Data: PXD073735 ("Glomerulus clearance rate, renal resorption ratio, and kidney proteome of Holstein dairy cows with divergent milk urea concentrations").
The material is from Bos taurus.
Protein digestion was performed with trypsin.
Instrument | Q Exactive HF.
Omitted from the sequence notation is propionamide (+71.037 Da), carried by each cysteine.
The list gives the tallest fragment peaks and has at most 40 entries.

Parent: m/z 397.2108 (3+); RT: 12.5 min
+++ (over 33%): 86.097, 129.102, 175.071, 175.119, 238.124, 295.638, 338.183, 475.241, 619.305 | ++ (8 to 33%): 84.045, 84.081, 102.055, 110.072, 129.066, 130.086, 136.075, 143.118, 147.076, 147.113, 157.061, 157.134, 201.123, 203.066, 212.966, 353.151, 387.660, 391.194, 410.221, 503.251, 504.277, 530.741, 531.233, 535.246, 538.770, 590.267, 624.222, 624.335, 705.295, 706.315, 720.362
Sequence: LAADVGKSGSER
Est. probability: 99%
Chemical formula: C48H84N16O19; Calculated mass: 1188.6099 Da; Backbone bonds with an ion: 7 of 11; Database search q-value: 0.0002; Neutral mass: 1188.611 Da
Peak annotations: immonium E-H2O = 84.045, immonium K-NH3 = 84.081, immonium L/I = 86.097, immonium E = 102.055, a2 = 157.134, y1 = 175.119, y3 = 391.194, y8++ = 410.221, y10++ = 503.251, y5 = 535.246, y11++ = 538.770, y7 = 720.362